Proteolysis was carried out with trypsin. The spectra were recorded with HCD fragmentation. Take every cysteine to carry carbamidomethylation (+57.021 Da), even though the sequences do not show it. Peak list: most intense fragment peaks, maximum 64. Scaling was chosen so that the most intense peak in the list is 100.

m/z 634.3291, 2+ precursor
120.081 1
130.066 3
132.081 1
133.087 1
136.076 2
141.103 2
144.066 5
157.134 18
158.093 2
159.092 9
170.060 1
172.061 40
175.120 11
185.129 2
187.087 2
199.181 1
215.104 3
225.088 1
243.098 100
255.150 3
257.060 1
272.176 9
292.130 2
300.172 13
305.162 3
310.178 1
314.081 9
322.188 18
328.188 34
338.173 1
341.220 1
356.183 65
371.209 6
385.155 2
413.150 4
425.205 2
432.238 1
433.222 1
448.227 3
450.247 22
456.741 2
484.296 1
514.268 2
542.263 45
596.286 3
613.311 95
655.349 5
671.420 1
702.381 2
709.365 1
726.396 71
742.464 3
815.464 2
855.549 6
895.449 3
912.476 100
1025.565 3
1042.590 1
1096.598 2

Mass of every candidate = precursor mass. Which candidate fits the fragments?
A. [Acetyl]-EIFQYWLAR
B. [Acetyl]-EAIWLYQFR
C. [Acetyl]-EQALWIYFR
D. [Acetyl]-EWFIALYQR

Choice B, [Acetyl]-EAIWLYQFR.

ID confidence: 99%
Peak annotations: 120.08 [immonium F], 136.08 [immonium Y], 144.07 [a1], 157.13 [internal-AI-CO], 158.09 [y1-NH3], 159.09 [immonium W], 172.06 [b1], 175.12 [y1], 185.13 [internal-AI], 215.10 [a2], 225.09 [b2-H2O], 243.10 [b2], 272.18 [internal-IW-CO], 292.13 [internal-YQ], 300.17 [internal-IW], 305.16 [y2-NH3], 322.19 [y2], 328.19 [a3], 338.17 [b3-H2O], 356.18 [b3], 371.21 [internal-AIW], 432.24 [y3-H2O], 433.22 [y3-NH3], 448.23 [y6-NH3++], 450.25 [y3], 456.74 [y6++], 484.30 [internal-AIWL], 514.27 [a4], 542.26 [b4], 596.29 [y4-NH3], 613.31 [y4], 655.35 [b5], 709.37 [y5-NH3], 726.40 [y5], 895.45 [y6-NH3], 912.48 [y6], 1025.57 [y7], 1096.60 [y8]